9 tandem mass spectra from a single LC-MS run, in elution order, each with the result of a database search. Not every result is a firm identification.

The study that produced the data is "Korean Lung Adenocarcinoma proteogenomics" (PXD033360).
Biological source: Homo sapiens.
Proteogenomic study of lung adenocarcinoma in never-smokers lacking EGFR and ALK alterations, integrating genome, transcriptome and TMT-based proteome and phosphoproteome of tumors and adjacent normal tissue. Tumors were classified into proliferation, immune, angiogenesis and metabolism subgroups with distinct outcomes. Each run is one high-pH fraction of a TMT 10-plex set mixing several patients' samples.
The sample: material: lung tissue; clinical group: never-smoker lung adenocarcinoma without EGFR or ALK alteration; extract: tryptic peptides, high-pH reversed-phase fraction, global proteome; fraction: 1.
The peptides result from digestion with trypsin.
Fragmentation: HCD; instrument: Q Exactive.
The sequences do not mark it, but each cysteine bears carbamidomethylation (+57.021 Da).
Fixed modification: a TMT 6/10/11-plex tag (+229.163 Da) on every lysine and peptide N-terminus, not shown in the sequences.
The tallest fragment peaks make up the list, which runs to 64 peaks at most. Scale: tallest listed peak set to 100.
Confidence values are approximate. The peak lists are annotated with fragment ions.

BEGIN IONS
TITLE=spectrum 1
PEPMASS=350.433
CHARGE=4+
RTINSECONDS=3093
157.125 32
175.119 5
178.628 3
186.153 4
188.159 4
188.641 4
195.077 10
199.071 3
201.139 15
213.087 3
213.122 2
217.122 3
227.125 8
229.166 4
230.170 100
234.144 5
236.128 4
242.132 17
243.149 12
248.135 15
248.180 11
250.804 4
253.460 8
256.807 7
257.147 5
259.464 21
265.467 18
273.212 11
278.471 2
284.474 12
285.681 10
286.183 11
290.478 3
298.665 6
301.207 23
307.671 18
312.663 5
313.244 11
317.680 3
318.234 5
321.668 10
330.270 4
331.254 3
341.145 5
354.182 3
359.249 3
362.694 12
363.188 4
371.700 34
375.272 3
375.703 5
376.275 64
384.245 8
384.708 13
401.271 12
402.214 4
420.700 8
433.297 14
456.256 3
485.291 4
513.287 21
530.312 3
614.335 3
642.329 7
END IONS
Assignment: no confident match
Measured neutral mass: 1397.703 Da

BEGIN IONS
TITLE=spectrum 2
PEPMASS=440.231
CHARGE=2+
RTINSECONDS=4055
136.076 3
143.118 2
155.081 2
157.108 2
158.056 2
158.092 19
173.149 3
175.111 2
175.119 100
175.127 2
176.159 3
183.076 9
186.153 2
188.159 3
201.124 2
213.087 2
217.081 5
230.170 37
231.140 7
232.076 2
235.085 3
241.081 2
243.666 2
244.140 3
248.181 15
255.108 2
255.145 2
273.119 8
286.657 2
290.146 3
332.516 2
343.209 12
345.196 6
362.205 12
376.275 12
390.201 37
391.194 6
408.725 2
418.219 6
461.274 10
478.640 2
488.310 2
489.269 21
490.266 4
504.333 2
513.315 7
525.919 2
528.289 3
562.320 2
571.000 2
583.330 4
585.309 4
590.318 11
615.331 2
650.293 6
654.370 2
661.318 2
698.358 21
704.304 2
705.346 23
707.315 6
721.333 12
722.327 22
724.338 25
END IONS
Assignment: no reliable match
Measured neutral mass: 878.447 Da

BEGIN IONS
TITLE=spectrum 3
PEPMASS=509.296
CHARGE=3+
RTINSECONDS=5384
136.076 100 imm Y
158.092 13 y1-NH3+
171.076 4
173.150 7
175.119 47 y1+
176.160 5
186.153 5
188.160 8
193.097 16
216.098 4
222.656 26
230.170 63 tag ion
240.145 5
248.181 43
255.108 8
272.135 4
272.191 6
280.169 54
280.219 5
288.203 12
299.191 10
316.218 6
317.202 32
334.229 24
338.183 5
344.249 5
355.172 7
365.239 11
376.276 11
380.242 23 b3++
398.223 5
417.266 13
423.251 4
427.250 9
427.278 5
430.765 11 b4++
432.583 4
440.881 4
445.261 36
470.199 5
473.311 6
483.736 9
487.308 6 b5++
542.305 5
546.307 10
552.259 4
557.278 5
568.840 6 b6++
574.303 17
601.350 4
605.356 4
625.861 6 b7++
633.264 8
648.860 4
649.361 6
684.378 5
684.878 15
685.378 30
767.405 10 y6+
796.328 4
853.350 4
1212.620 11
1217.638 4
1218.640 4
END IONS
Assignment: KGDTIYNTR (likely)
Measured neutral mass: 1524.866 Da

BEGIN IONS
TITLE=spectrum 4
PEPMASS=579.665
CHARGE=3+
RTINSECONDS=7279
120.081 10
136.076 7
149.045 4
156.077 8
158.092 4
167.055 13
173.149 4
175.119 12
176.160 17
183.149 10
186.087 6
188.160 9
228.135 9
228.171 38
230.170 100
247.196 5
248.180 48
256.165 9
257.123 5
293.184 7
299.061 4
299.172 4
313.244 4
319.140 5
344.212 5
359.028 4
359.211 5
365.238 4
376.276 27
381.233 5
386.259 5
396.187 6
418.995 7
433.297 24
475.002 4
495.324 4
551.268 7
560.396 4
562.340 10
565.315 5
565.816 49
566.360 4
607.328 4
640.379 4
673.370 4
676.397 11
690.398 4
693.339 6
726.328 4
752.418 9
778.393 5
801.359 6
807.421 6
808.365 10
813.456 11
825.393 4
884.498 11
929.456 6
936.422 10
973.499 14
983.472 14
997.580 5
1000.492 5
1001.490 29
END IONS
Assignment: unidentified
Measured neutral mass: 1735.973 Da

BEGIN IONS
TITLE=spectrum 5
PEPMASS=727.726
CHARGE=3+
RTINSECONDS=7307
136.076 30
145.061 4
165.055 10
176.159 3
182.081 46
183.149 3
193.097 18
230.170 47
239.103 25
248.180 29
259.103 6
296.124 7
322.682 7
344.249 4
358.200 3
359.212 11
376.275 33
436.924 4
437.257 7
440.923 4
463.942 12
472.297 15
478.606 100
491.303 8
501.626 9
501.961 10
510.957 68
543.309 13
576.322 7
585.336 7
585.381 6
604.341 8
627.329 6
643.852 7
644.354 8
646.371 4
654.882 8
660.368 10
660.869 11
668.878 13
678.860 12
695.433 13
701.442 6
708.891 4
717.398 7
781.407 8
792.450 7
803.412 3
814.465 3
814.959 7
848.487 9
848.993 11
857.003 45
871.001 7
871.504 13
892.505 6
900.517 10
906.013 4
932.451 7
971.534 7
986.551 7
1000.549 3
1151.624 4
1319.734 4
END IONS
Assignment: no confident match
Measured neutral mass: 2180.156 Da

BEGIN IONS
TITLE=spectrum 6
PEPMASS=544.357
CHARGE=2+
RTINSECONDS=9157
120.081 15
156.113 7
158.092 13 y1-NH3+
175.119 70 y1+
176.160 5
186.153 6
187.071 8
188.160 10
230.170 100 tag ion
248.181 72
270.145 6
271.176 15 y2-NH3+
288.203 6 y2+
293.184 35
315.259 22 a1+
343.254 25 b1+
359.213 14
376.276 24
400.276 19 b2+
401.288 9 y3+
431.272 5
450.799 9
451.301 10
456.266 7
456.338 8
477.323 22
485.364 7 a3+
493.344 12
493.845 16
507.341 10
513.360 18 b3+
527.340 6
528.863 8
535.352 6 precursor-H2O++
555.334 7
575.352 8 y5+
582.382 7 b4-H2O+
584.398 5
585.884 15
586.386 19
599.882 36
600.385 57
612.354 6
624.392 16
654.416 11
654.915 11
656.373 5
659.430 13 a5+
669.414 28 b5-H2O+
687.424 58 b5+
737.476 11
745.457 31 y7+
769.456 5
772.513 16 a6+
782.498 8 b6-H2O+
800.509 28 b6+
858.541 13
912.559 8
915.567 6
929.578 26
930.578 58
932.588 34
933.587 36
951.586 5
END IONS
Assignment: LGISSLIR (probable)
Modifications: only the fixed ones | Theoretical neutral mass: 1086.6964 Da | Share of listed intensity explained: 42% | Measured neutral mass: 1086.699 Da | Order not fixed by the main ion series: none

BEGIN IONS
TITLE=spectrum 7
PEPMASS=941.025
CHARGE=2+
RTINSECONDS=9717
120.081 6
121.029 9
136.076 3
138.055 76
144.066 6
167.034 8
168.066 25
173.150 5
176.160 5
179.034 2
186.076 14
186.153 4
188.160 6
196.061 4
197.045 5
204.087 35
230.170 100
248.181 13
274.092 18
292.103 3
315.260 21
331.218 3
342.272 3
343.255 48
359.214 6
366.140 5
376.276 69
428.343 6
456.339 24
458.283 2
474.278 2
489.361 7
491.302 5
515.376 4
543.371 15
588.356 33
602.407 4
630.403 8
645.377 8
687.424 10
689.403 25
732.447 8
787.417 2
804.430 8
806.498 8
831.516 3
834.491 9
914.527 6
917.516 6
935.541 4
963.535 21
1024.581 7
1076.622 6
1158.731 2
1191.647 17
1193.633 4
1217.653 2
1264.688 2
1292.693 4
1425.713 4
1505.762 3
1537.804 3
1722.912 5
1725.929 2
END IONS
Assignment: unassigned
Measured neutral mass: 1880.035 Da

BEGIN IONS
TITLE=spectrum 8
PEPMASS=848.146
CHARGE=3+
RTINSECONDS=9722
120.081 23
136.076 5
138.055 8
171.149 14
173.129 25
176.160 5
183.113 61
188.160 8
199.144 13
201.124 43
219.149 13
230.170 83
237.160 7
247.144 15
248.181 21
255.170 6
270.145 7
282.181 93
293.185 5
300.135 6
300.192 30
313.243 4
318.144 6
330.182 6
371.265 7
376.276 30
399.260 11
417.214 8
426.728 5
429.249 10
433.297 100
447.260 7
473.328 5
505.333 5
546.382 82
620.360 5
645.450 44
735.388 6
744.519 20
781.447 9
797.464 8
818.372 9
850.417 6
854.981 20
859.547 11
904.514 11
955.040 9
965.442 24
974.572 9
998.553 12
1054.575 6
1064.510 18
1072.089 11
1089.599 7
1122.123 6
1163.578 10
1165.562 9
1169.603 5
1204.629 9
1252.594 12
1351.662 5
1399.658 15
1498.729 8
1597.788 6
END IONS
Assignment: no confident match
Measured neutral mass: 2541.416 Da

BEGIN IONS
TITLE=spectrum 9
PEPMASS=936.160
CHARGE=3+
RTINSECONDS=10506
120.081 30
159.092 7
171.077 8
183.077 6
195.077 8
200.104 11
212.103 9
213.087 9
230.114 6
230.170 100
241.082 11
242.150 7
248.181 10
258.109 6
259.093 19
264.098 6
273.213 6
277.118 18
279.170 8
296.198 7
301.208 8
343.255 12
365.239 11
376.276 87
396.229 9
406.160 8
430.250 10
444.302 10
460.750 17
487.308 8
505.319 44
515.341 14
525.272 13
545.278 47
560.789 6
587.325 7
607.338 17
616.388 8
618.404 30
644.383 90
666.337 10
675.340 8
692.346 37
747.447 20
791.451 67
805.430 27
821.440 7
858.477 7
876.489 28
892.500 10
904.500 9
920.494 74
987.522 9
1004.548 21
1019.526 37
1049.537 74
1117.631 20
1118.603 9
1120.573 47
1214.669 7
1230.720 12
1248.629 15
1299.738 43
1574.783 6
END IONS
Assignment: none found
Measured neutral mass: 2805.458 Da